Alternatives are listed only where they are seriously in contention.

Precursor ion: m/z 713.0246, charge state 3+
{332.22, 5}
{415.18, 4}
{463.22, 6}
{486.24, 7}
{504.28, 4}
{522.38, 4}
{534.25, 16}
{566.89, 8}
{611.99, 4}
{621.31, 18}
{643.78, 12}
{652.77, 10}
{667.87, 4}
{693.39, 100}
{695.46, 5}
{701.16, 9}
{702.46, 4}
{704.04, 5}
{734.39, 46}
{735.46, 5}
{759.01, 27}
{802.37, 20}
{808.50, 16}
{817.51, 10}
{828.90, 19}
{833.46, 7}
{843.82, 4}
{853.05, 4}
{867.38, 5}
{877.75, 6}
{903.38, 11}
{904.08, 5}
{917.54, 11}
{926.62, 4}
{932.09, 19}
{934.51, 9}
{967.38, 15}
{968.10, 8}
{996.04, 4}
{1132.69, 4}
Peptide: EGVFAGGDAVTGAATVISAMGAGK
Confidence: 99%
Elemental formula: C91H149N25O32S
Monoisotopic mass: 2136.0521 Da
Error: -0.1 ppm
Share of listed intensity explained: 84%
Backbone bonds with an ion: 13 of 23
From protein: Glutamate synthase (aspB1, Q18C58)
Species: Clostridioides difficile
Observed mass: 2136.052 Da
Matched peaks: 332.22 = y4, 415.18 = b4-H2O, 463.22 = y5, 486.24 = b5-H2O, 504.28 = b5, 522.38 = b12-H2O²⁺, 534.25 = y6, 566.89 = b13²⁺, 621.31 = y7, 643.78 = b15-H2O²⁺, 652.77 = b15²⁺, 693.39 = b16-H2O²⁺, 702.46 = b16²⁺, 734.39 = y8, 735.46 = y8 M+1, 759.01 = b17²⁺, 802.37 = b18²⁺, 808.50 = y19-H2O²⁺, 817.51 = y19²⁺, 828.90 = b19-H2O²⁺, 833.46 = y9, 853.05 = y20²⁺, 903.38 = b10, 917.54 = y21-H2O²⁺ or y10-NH3, 926.62 = y21²⁺, 932.09 = b21²⁺, 934.51 = y10

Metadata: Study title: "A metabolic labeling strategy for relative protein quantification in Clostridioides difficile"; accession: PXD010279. Source organism: Clostridioides difficile 630. Sample details: strain: 630Δerm; material: cells; extract: cytosolic protein fraction; medium: brain heart infusion (BHI) complex medium; time: late exponential phase; internal standard: 15N-labelled cells grown on 15N-CDCM. Enzymatic digestion was performed using trypsin. Data were collected with CID fragmentation on LTQ Orbitrap Velos. Fragments were measured at unit resolution, so match them within 0.5 m/z.